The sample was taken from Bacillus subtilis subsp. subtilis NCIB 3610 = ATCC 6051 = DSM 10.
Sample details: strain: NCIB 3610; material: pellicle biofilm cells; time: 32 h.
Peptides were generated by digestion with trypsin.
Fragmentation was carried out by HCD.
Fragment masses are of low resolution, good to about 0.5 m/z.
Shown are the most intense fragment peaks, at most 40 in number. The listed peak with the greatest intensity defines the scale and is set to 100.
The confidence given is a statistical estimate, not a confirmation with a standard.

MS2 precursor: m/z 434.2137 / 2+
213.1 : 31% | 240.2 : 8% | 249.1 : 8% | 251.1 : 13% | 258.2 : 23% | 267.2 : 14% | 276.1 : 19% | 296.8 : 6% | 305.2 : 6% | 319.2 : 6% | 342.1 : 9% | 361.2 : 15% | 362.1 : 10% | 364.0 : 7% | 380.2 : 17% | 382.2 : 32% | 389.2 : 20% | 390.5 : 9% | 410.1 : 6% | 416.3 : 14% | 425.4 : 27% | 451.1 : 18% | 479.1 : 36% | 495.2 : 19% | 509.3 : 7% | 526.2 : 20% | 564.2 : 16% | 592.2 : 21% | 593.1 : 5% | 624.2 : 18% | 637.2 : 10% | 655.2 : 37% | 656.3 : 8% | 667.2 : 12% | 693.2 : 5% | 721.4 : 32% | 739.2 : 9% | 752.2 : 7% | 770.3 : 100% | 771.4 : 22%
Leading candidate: PDEHLEK [secure, 99%]
Modifications: none
Theoretical neutral mass: 866.4134 Da
Precursor mass error: -0.6 ppm
Bonds covered: 6 of 6
Source protein: 5-methyltetrahydropteroyltriglutamate--homocysteine methyltransferase (metE, P80877)
Location: 335-341
Organism: Bacillus subtilis
Order not fixed by the main ion series: none
Ion assignments: 213.1 (b2), 240.2 (b4^2), 258.2 (y2-18), 276.1 (y2), 319.2 (y5-18^2), 342.1 (b3), 361.2 (b6^2), 389.2 (y3), 425.4 (parent-18^2), 479.1 (b4), 509.3 (y4-17), 526.2 (y4), 592.2 (b5), 593.1 (b5 13C), 637.2 (y5-18), 655.2 (y5), 656.3 (y5 13C), 693.2 (a6), 721.4 (b6), 752.2 (y6-18), 770.3 (y6), 771.4 (y6 13C)